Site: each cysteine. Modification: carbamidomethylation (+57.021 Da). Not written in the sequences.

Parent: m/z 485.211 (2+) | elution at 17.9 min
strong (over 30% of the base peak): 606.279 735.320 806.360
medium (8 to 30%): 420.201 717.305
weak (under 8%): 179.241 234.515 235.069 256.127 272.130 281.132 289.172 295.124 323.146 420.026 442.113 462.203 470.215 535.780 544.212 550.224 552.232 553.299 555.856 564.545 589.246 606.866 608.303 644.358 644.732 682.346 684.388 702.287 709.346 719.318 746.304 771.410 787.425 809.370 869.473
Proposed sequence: YAEWMGGR (confidence 99%)
Matched intensity: 73%
Protein's organism: Periconia digitata
Neutral mass: 968.407 Da
Order not shown by the fragments: M5-R8
What each peak is: 735.320 y6, 606.279 y5, 806.360 y7, 420.201 y4, 717.305 y6-H2O, 550.224 b4

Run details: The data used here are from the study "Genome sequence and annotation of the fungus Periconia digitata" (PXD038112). The specimen is from Periconia digitata. The digest was prepared with trypsin. Instrument used: timsTOF Pro.